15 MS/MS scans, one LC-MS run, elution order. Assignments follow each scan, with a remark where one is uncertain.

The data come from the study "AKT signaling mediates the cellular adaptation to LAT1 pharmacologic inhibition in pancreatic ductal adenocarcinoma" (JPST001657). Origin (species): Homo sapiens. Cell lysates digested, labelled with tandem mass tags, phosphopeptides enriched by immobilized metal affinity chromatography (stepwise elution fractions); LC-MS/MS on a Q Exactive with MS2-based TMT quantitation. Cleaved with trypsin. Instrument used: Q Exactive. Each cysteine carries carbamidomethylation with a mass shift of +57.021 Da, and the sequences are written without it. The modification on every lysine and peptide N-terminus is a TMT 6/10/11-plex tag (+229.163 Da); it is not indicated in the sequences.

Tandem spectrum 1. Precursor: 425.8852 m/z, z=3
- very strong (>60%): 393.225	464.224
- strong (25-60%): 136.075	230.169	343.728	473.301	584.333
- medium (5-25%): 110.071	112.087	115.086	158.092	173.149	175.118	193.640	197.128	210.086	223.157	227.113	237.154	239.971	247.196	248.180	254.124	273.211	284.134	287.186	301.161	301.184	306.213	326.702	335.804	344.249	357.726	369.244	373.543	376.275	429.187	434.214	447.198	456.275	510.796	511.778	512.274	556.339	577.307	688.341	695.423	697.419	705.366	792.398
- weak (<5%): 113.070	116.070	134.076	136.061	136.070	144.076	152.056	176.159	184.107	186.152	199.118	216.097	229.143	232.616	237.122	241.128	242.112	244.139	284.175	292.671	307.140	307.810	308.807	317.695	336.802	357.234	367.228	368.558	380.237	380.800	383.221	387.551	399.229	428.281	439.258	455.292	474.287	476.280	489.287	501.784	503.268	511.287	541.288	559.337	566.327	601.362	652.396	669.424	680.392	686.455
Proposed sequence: RSQIYGS[Phospho]R
Probability correct: 0.99
Mods: phosphorylation on S7
Source protein: X-ray repair cross-complementing protein 6 (XRCC6, P12956)
Organism: Homo sapiens
Order not shown by the fragments: G6-S7
Interpreted peaks: 393.225 parent-H3PO4+++, 464.224 y4-H3PO4, 136.075 imm Y, 584.333 b3-NH3, 230.169 tag ion, 473.301 b2, 301.161 y3-H3PO4, 456.275 b2-NH3, 577.307 y5-H3PO4, 112.087 imm R-NH3, 175.118 y1, 158.092 y1-NH3, 357.726 b4++, 193.640 b1++, 301.184 b3++, 237.154 b2++, 697.419 b4-NH3, 792.398 y7-H3PO4, 705.366 y6-H3PO4, 439.258 b5++, 601.362 b3, 244.139 y2-H3PO4, 216.097 SQ internal, 455.292 b2-H2O, 292.671 b3-NH3++, 232.616 y4-H3PO4++

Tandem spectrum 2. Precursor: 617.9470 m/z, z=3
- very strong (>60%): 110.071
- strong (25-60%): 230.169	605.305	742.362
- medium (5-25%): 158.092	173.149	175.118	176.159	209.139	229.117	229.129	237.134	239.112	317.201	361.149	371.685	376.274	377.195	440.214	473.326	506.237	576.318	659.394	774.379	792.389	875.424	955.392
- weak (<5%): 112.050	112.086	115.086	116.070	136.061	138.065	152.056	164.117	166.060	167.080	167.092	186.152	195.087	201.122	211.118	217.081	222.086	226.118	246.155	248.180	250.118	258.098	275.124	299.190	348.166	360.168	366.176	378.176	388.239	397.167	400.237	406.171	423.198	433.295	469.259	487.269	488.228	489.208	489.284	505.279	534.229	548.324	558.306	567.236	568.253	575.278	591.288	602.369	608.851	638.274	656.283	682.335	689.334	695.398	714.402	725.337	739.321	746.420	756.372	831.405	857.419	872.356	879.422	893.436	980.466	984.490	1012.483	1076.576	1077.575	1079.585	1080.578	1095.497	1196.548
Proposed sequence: S[Phospho]TSATDTHHVEMAR
Probability correct: 0.65
Other contenders: ST[Phospho]SATDTHHVEMAR [0.30]
Source protein: Branched-chain alpha-ketoacid dehydrogenase kinase (BCKDK, O14874)
Organism: Homo sapiens
Interpreted peaks (first sequence): 110.071 imm H, 742.362 y6, 605.305 y5, 230.169 tag ion, 175.118 y1, 506.237 y4, 774.379 b6-H3PO4, 209.139 HV-CO internal, 371.685 y6++, 377.195 y3, 237.134 HV internal, 875.424 b7-H3PO4, 440.214 y7++, 239.112 TH internal, 229.129 y2-NH3, 955.392 b7-H2O, 158.092 y1-NH3, 229.117 VE internal, 348.166 HVE-H2O internal, 872.356 b6, 558.306 b4-H3PO4, 112.086 imm R-NH3, 567.236 b3-H2O, 879.422 y7, 487.269 b3-H3PO4, 725.337 y6-NH3, 360.168 y3-NH3, 1012.483 b8-H3PO4, 423.198 y11+++, 488.228 y4-H2O, 366.176 HVE internal, 980.466 y8, 246.155 y2, 275.124 HH internal, 1095.497 y9, 739.321 b5-H2O, 217.081 TD internal, 1196.548 y10, 638.274 b4-H2O, 397.167 b1, 211.118 TH-CO internal, 400.237 b2-H3PO4, 575.278 b9-H3PO4++, 489.208 y4-NH3, 201.122 VE-CO internal, 656.283 b4, 689.334 b11-H3PO4++

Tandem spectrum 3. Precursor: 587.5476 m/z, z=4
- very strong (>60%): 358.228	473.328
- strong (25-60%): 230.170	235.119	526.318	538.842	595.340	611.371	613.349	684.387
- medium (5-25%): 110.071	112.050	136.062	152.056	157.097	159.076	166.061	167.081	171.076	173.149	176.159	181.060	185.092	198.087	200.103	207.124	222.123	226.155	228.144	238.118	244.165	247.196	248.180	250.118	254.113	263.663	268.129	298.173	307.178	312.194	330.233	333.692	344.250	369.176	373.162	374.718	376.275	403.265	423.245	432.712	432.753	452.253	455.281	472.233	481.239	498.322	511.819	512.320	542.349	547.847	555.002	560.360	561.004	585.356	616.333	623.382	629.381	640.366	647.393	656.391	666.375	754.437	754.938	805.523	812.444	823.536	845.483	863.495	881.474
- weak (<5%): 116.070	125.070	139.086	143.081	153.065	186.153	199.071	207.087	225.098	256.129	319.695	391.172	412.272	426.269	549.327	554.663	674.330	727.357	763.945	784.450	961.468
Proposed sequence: QPASAQSTPSTTPHSS[Phospho]PK
Probability correct: 0.70
Other contenders: QPASAQSTPSTTPHS[Phospho]SPK [0.25]
Source protein: Putative monooxygenase p33MONOX (KIAA1191, Q96A73)
Organism: Homo sapiens
Interpreted peaks (first sequence): 358.228 b1, 473.328 y2, 613.349 b4, 230.170 tag ion, 595.340 b4-H2O, 235.119 PH internal, 526.318 b3, 684.387 b5, 110.071 imm H, 376.275 y1, 330.233 a1, 629.381 y4-H3PO4, 542.349 y3-H3PO4, 207.124 PH-CO internal, 481.239 y6++, 185.092 PS internal, 455.281 b2, 656.391 a5, 585.356 a4, 159.076 AS internal, 812.444 b6, 498.322 a3, 157.097 PS-CO internal, 881.474 b7-H2O, 167.081 PS-H2O internal, 238.118 PAS-H2O internal, 432.712 y5++, 472.233 y6-H2O++, 863.495 y6-H3PO4, 666.375 b5-H2O, 200.103 AQ internal, 674.330 y10++, 961.468 y6, 727.357 y4, 225.098 HS internal, 256.129 PAS internal, 207.087 HS-H2O internal, 784.450 a6

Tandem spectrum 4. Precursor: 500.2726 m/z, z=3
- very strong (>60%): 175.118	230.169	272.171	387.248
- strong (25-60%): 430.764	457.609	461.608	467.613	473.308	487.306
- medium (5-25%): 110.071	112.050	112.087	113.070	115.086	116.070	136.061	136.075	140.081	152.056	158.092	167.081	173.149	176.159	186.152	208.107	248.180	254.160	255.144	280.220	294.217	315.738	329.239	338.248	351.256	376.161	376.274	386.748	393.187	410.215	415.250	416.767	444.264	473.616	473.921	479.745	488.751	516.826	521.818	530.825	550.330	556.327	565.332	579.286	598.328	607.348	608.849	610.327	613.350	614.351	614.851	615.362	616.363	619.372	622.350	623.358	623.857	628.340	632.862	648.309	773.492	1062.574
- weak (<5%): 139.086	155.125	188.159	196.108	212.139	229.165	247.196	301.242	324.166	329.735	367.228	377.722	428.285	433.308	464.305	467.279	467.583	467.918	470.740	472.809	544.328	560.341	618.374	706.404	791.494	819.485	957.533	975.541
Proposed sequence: KADSLSS[Phospho]PR
Probability correct: 0.90
Other contenders: KADSLS[Phospho]SPR [0.05]
Mods: phosphorylation on S7
Source protein: Bridge-like lipid transfer protein family member 3A (BLTP3A, Q6BDS2)
Organism: Homo sapiens
Order not shown by the fragments: none
Interpreted peaks (first sequence): 387.248 b3++, 272.171 y2, 175.118 y1, 230.169 tag ion, 430.764 b4++, 467.613 parent-H3PO4+++, 487.306 b5++, 565.332 b7-H3PO4++, 112.087 imm R-NH3, 255.144 y2-NH3, 158.092 y1-NH3, 294.217 b1++, 521.818 b6-H2O++, 628.340 y6-H3PO4, 530.825 b6++, 773.492 b3, 254.160 y2-H2O, 329.735 b2++

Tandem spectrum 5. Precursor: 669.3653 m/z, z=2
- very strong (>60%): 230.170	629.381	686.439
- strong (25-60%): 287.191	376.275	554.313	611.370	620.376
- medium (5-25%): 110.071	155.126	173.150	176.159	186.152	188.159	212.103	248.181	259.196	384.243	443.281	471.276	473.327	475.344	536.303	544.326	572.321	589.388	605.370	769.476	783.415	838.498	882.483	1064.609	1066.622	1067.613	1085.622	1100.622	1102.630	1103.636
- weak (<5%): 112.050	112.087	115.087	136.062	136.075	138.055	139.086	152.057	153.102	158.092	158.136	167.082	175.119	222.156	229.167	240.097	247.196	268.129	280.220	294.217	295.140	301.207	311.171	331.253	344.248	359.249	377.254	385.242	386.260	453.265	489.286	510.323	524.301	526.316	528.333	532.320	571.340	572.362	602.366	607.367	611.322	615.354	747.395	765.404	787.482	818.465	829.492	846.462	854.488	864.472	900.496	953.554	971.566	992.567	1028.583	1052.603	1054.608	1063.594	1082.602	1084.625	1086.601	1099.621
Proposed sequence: GPST[Phospho]PNVK
Probability correct: 0.99
Mods: phosphorylation on T4
Source protein: Isoform 2 of Ubiquitin carboxyl-terminal hydrolase 15 (USP15, Q9Y4E8-2)
Organism: Homo sapiens
Order not shown by the fragments: none
Interpreted peaks: 230.170 tag ion, 686.439 y4, 554.313 b4-H3PO4, 376.275 y1, 287.191 b1, 620.376 parent-H3PO4++, 475.344 y2, 259.196 a1, 443.281 a3, 769.476 y5-H3PO4, 589.388 y3, 384.243 b2, 471.276 b3, 453.265 b3-H2O, 385.242 y5-H3PO4++, 311.171 PNV internal, 953.554 y7-H3PO4, 765.404 b6-H3PO4, 572.362 y3-NH3, 359.249 y1-NH3, 864.472 b7-H3PO4

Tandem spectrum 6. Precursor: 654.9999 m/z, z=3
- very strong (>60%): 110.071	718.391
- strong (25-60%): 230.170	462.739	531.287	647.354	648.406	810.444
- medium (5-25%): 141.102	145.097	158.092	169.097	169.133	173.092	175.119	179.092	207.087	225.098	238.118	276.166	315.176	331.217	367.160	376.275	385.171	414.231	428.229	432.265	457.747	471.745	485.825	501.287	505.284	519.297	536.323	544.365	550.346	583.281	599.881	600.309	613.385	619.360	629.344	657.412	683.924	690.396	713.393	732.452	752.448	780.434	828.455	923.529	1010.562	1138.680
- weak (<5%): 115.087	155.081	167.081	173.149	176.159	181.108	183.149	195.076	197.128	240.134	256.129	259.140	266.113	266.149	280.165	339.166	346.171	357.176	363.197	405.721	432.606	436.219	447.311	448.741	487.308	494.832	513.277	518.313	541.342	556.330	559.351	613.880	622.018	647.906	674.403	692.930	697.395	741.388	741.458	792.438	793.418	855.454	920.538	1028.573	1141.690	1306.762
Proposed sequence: TTSQAHSLPLS[Phospho]PASTR
Probability correct: 0.99
Mods: phosphorylation on S11
Source protein: Nuclear factor NF-kappa-B p105 subunit (NFKB1, P19838)
Organism: Homo sapiens
Order not shown by the fragments: L8-S11, P12-A13
Interpreted peaks: 110.071 imm H, 718.391 b5, 647.354 b4, 810.444 y8-H3PO4, 230.170 tag ion, 531.287 y5, 462.739 b7-H2O++, 428.229 b6++, 471.745 b7++, 1010.562 y10-H3PO4, 690.396 a5, 141.102 PA-CO internal, 619.360 a4, 519.297 b3, 175.119 y1, 169.097 PA internal, 238.118 PAS-H2O internal, 923.529 y9-H3PO4, 600.309 y6-H3PO4, 713.393 y7-H3PO4, 629.344 b4-H2O, 432.265 b2, 501.287 b3-H2O, 276.166 y2, 225.098 HS internal, 158.092 y1-NH3, 207.087 HS-H2O internal, 331.217 b1, 855.454 b6, 363.197 y3, 346.171 y3-NH3, 513.277 y5-H2O, 256.129 PAS internal, 357.176 PAST internal, 259.140 y2-NH3, 266.149 y5++, 405.721 y8-H3PO4++

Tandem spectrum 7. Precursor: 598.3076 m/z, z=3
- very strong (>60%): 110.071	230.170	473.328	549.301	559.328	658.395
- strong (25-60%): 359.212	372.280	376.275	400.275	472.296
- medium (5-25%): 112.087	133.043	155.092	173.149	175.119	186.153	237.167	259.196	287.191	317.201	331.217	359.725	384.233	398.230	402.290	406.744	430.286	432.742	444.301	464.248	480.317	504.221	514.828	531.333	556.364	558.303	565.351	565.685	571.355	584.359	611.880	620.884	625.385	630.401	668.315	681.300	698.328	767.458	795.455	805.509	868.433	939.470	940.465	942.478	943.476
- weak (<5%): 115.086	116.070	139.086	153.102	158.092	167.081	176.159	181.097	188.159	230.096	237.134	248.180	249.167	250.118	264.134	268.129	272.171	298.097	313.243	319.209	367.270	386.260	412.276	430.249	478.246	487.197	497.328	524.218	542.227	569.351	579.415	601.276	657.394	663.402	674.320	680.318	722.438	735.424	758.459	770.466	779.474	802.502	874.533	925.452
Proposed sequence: SLEVHCPST[Phospho]PK
Probability correct: 0.90
Other contenders: SLEVHCPS[Phospho]TPK [0.05]
Mods: phosphorylation on T9
Source protein: CASP8-associated protein 2 (CASP8AP2, Q9UKL3)
Organism: Homo sapiens
Order not shown by the fragments: P7-T9
Interpreted peaks (first sequence): 559.328 b3, 110.071 imm H, 658.395 b4, 230.170 tag ion, 473.328 y2, 376.275 y1, 556.364 y3-H3PO4, 398.230 b5++, 531.333 a3, 630.401 a4, 133.043 imm C(cam), 317.201 b1, 795.455 b5, 430.286 b2, 237.167 y2++, 767.458 a5, 402.290 a2, 478.246 b6++, 412.276 b2-H2O

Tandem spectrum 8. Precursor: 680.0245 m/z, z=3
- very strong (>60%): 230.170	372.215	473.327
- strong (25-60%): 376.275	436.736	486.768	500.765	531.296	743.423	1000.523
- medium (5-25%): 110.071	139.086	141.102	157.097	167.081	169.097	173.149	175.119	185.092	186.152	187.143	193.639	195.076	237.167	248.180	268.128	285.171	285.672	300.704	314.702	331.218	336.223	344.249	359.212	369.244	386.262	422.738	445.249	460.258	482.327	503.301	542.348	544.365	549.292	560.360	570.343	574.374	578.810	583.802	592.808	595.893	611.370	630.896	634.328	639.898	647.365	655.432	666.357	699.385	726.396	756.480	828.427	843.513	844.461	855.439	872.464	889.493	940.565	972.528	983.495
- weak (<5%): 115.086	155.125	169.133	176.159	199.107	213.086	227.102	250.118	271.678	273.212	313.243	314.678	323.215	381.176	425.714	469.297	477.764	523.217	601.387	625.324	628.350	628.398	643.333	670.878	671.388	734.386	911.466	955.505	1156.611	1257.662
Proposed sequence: RLEDEQPSTLS[Phospho]PK
Probability correct: 0.98
Mods: phosphorylation on S11
Source protein: Isoform 2 of Calcium-activated potassium channel subunit alpha-1 (KCNMA1, Q12791-2)
Organism: Homo sapiens
Order not shown by the fragments: L2-E3, L10-S11
Interpreted peaks: 473.327 y2, 230.170 tag ion, 372.215 b4++, 376.275 y1, 743.423 b4, 500.765 b6++, 436.736 b5++, 1000.523 b6, 542.348 y3-H3PO4, 872.464 b5, 655.432 y4-H3PO4, 167.081 PS-H2O internal, 726.396 b4-NH3, 972.528 a6, 940.565 y7-H3PO4, 314.702 b3++, 592.808 b8++, 983.495 b6-NH3, 549.292 b7++, 583.802 y8++, 185.092 PS internal, 843.513 y6-H3PO4, 756.480 y5-H3PO4, 157.097 PS-CO internal, 855.439 b5-NH3, 611.370 b3-NH3, 237.167 y2++, 634.328 b9-H2O++, 193.639 b1++, 482.327 b2-NH3, 647.365 parent-H3PO4+++, 643.333 b9++, 628.398 b3, 271.678 y3-H3PO4++, 734.386 b11-H3PO4++

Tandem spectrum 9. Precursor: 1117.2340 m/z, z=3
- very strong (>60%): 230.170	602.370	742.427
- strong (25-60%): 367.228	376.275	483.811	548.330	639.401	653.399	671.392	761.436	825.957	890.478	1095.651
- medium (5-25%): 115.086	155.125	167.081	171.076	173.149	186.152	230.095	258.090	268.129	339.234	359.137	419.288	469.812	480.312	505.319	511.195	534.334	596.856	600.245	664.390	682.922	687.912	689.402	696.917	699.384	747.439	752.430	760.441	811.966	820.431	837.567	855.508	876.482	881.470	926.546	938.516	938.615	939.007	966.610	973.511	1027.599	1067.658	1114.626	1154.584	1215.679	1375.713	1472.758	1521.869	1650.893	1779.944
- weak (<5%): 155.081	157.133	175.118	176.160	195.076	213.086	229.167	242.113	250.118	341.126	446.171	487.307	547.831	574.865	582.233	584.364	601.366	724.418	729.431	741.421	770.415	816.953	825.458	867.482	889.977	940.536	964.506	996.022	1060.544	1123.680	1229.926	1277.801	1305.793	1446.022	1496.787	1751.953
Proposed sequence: HIKEEPLSEEEPCTSTAIAS[Phospho]PEK
Probability correct: 0.99
Mods: phosphorylation on S20
Source protein: Nucleolar protein 58 (NOP58, Q9Y2X3)
Organism: Homo sapiens
Order not shown by the fragments: C13-S20
Interpreted peaks: 230.170 tag ion, 602.370 y3, 742.427 y5-H3PO4, 376.275 y1, 890.478 b11++, 825.957 b10++, 548.330 b5++, 367.228 b1, 653.399 b7++, 671.392 y4-H3PO4, 483.811 b4++, 761.436 b9++, 1095.651 b5, 596.856 b6++, 926.546 y7-H3PO4, 258.090 PC internal, 855.508 y6-H3PO4, 966.610 b4, 837.567 b3, 1114.626 y9-H3PO4, 480.312 b2, 1027.599 y8-H3PO4, 752.430 b9-H2O++, 1472.758 y12-H3PO4, 1779.944 b11, 419.288 b3++, 687.912 b8-H2O++, 230.095 PC-CO internal, 696.917 b8++, 1067.658 a5, 939.007 b12++, 359.137 PCT internal, 1154.584 b16-H2O++, 505.319 y2, 1215.679 y10-H3PO4, 339.234 a1, 1650.893 b10, 1521.869 b9, 938.615 a4, 881.470 b11-H2O++, 1375.713 y11-H3PO4, 341.126 PCT-H2O internal, 1060.544 b14-H2O++, 729.431 IKEE internal, 1277.801 a7, 584.364 y3-H2O, 1751.953 a11, 487.307 y2-H2O, 446.171 PCTS internal, 816.953 b10-H2O++, 1305.793 b7

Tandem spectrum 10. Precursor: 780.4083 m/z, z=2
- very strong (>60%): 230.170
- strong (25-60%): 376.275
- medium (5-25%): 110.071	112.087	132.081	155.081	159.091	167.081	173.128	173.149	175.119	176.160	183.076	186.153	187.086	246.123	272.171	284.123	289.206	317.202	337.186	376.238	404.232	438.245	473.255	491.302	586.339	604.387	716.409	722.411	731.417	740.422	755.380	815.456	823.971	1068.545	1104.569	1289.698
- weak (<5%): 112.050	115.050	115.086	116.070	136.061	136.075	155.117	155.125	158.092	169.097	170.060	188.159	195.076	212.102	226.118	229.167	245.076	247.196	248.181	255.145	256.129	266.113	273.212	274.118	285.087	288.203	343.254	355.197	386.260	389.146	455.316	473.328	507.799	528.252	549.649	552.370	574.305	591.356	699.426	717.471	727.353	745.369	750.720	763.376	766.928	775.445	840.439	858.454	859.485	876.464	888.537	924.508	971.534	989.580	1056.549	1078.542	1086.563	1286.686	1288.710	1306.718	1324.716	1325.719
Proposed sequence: SSS[Phospho]TGNLLDK
Probability correct: 0.95
Mods: phosphorylation on S3
Source protein: BAR/IMD domain-containing adapter protein 2 (BAIAP2, Q9UQB8)
Organism: Homo sapiens
Order not shown by the fragments: G5-N6
Interpreted peaks: 230.170 tag ion, 376.275 y1, 317.202 b1, 731.417 parent-H3PO4++, 473.255 b3-H3PO4, 491.302 y2, 404.232 b2, 289.206 a1, 604.387 y3, 376.238 a2, 1086.563 b9-H3PO4, 745.369 b6-H3PO4, 989.580 y7, 858.454 b7-H3PO4, 717.471 y4, 574.305 b4-H3PO4, 971.534 b8-H3PO4, 888.537 y6

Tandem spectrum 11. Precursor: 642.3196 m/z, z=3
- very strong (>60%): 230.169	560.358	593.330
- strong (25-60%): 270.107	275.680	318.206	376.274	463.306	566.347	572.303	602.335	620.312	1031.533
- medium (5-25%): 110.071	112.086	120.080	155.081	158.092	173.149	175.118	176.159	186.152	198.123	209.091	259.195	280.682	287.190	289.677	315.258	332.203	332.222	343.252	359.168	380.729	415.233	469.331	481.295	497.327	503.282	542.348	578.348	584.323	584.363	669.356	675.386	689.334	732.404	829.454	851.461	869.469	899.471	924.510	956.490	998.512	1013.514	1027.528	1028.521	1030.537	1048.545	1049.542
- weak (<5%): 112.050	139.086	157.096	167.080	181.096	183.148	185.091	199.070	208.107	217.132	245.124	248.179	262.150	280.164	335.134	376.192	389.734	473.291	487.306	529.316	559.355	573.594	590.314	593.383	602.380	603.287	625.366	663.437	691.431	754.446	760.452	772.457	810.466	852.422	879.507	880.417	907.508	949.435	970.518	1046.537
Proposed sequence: LCS[Phospho]PLSEPGDPSK
Probability correct: 0.95
Mods: phosphorylation on S3
Source protein: Zinc finger protein 318 (ZNF318, Q5VUA4)
Organism: Homo sapiens
Order not shown by the fragments: S3-L5, S6-E7
Interpreted peaks: 560.358 y3, 230.169 tag ion, 572.303 b3-H3PO4, 270.107 PGD internal, 376.274 y1, 463.306 y2, 343.252 b1, 503.282 b2, 732.404 y5, 280.682 y3++, 829.454 y6, 315.258 a1, 675.386 y4, 869.469 b6-H3PO4, 1027.528 y8-H2O, 415.233 y6++, 998.512 b7-H3PO4, 669.356 b4-H3PO4, 542.348 y3-H2O, 852.422 a5, 880.417 b5, 949.435 b6-H2O

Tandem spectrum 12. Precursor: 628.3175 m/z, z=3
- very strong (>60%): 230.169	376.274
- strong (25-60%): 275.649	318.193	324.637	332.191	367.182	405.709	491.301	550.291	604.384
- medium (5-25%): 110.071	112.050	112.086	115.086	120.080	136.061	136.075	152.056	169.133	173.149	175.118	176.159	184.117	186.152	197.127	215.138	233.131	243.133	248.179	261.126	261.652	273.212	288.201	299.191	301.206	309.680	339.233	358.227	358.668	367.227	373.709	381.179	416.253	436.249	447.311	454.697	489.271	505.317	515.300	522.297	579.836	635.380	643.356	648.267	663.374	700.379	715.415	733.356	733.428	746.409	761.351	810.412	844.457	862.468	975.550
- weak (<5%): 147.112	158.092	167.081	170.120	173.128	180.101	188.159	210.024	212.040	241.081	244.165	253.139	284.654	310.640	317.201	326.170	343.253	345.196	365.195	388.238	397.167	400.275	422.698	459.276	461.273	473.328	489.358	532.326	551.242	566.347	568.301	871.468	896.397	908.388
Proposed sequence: HS[Phospho]NLM[Oxidation]LEELDK
Probability correct: 0.99
Mods: phosphorylation on S2 and oxidation on M5
Source protein: Band 4.1-like protein 2 (EPB41L2, O43491)
Organism: Homo sapiens
Order not shown by the fragments: S2-N3
Interpreted peaks: 230.169 tag ion, 376.274 y1, 275.649 b3-H3PO4++, 491.301 y2, 550.291 b3-H3PO4, 332.191 b4-H3PO4++, 604.384 y3, 405.709 b5-H3PO4++, 324.637 b3++, 381.179 b4++, 733.428 y4, 454.697 b5++, 110.071 imm H, 663.374 b4-H3PO4, 436.249 b2-H3PO4, 367.227 b1, 862.468 y5, 761.351 b4, 975.550 y6, 715.415 y4-H2O, 648.267 b3, 215.138 LE-CO internal, 243.133 LE internal, 844.457 y5-H2O, 339.233 a1, 184.117 b1++, 261.126 LM[Oxidation] internal, 233.131 LM[Oxidation]-CO internal, 810.412 b5-H3PO4, 733.356 a4, 908.388 b5

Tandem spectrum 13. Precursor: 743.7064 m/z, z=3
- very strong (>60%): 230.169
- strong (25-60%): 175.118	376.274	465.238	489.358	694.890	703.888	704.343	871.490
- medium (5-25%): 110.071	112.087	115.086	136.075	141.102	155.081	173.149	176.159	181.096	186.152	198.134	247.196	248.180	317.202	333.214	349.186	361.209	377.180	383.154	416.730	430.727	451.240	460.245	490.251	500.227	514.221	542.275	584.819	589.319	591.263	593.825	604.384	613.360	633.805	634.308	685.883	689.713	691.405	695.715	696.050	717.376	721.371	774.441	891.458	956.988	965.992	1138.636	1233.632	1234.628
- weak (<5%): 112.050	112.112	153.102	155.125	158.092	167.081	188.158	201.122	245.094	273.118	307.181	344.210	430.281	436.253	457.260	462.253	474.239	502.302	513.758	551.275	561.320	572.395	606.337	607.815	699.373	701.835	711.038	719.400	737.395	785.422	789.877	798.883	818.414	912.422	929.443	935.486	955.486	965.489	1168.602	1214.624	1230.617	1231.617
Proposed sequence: MEVDRS[Phospho]PGLPM[Oxidation]SDLK
Probability correct: 0.99
Mods: phosphorylation on S6 and oxidation on M11
Source protein: Myosin phosphatase Rho-interacting protein (MPRIP, Q6WCQ1)
Organism: Homo sapiens
Order not shown by the fragments: P7-G8, L9-S12
Interpreted peaks: 230.169 tag ion, 376.274 y1, 489.358 y2, 465.238 b6-H3PO4++, 704.343 b4, 490.251 b2, 430.727 b5++, 604.384 y3, 361.209 b1, 112.087 imm R-NH3, 542.275 b8-H3PO4++, 591.263 b8++, 589.319 b3, 514.221 b6++, 333.214 a1, 462.253 a2, 561.320 a3, 711.038 parent-H3PO4+++, 513.758 b7-H3PO4++

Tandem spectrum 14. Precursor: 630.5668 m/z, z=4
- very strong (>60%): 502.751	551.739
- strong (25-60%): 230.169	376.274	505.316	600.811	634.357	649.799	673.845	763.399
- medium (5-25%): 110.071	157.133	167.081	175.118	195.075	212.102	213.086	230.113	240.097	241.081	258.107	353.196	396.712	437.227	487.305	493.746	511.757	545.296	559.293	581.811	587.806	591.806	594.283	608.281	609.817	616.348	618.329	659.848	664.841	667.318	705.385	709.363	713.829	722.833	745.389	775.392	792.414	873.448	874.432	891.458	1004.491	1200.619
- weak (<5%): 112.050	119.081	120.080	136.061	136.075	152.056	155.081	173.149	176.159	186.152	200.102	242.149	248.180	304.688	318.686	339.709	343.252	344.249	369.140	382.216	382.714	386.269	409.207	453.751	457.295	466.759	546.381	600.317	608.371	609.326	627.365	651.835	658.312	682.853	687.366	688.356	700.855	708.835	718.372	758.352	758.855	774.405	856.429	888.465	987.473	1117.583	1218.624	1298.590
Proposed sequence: RSYS[Phospho]SPDITQAIQEEEK
Probability correct: 0.75
Other contenders: RSYSS[Phospho]PDITQAIQEEEK [0.20]
Source protein: Ubiquitin carboxyl-terminal hydrolase 8 (USP8, P40818)
Organism: Homo sapiens
Interpreted peaks (first sequence): 502.751 b7-H3PO4++, 551.739 b7++, 376.274 y1, 230.169 tag ion, 505.316 y2, 649.799 b9-H2O++, 634.357 y3, 763.399 y4, 673.845 b10-H3PO4++, 608.281 b8++, 396.712 b5-H3PO4++, 874.432 y5-NH3, 709.363 b11-H3PO4++, 891.458 y5, 609.817 b9-H3PO4++, 213.086 PD internal, 559.293 b8-H3PO4++, 722.833 b10++, 230.113 TQ internal, 705.385 b4-H3PO4, 1004.491 b7-H3PO4, 713.829 b10-H2O++, 353.196 b4-H3PO4++, 212.102 TQ-H2O internal, 745.389 y4-H2O, 487.305 y2-H2O, 437.227 y5-H2O++, 616.348 y3-H2O, 873.448 y5-H2O, 792.414 b5-H3PO4, 240.097 QE-H2O internal, 258.107 QE internal, 136.075 imm Y, 758.855 b11++ isotope, 758.352 b11++, 318.686 b3++, 1218.624 b9-H3PO4, 242.149 IQ internal, 386.269 b1, 1117.583 b8-H3PO4, 608.371 a3, 200.102 QA internal, 1298.590 b9-H2O

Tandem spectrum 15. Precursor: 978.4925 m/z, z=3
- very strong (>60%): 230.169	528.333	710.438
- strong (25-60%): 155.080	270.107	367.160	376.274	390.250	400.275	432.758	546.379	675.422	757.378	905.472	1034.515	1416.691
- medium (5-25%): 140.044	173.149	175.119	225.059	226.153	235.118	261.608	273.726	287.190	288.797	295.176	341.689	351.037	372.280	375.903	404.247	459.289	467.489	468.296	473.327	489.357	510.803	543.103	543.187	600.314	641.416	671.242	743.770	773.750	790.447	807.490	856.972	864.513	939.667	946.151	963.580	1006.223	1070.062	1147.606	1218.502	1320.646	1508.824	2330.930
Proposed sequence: GIQLS[Phospho]PGVGSSAGPPGDLEDDEGLK
Probability correct: 0.99
Mods: phosphorylation on S5
Source protein: GRB10-interacting GYF protein 1 (GIGYF1, O75420)
Organism: Homo sapiens
Order not shown by the fragments: S5-P6, G7-G13, P15-D17, E19-D20
Interpreted peaks: 230.169 tag ion, 710.438 b5-H3PO4, 528.333 b3, 546.379 y3, 367.160 PPGD internal, 376.274 y1, 675.422 y4, 400.275 b2, 270.107 PGD internal, 905.472 b6, 757.378 y12++, 1416.691 y11, 155.080 PG internal, 1034.515 y7, 641.416 b4, 372.280 a2, 790.447 y5, 287.190 b1, 1147.606 y8, 864.513 b7-H3PO4, 963.580 b8-H3PO4, 807.490 b6-H3PO4, 489.357 y2